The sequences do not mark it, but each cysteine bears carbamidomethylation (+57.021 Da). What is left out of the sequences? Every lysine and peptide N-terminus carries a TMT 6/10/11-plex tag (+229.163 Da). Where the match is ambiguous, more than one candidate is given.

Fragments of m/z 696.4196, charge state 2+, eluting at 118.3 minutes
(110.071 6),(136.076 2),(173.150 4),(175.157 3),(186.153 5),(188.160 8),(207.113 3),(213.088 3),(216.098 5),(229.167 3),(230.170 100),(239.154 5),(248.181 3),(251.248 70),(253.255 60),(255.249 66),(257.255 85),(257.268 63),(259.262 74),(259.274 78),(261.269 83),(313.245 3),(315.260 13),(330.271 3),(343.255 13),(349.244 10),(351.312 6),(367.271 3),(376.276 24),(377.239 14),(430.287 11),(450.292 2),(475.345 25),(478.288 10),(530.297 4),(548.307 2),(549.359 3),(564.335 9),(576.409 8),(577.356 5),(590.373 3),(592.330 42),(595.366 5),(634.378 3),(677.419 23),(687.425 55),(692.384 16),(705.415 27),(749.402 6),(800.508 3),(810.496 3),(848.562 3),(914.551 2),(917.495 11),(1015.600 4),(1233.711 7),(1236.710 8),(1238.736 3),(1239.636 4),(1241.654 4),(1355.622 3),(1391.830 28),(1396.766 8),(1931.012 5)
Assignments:
  230.170 tag ion
  687.425 y4
  592.330 b3
  1391.830 precursor
  705.415 b4
  475.345 y2
  376.276 y1
  677.419 a4
  377.239 b1
  917.495 b6
  349.244 a1
  478.288 b2
  564.335 a3
  1015.600 y7
  800.508 y5
  590.373 y3
  450.292 a2
  914.551 y6
Interpretation: FTNIPDVK
Conf.: 99%
Not ruled out: n/a
Formula: C59[13C]8H108N12[15N]2O17 | Calculated mass: 1390.8226 Da | Mass error: +1.5 ppm | Intensity explained: 34% | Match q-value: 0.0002 | Protein match: Phosphohistidine phosphatase (MGAL_10B076093, A0A8B6FX39) | Precursor neutral mass: 1390.825 Da

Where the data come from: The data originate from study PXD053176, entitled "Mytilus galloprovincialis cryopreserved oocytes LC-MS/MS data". Organism of origin: Mytilus galloprovincialis. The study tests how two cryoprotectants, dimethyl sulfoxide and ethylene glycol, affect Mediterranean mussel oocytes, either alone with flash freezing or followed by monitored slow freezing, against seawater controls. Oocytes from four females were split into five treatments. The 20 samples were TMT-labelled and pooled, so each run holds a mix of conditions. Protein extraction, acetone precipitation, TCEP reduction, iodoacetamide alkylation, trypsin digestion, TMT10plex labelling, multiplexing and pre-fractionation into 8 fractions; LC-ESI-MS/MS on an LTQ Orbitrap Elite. Sample details: material: oocytes; multiplexed conditions: seawater control, DMSO 1.5 M, ethylene glycol 1.5 M, each cryoprotectant with flash freezing or monitored slow freezing; fraction: 6. Enzyme used for proteolysis: trypsin. Measurements were performed with LTQ Orbitrap Elite as the instrument.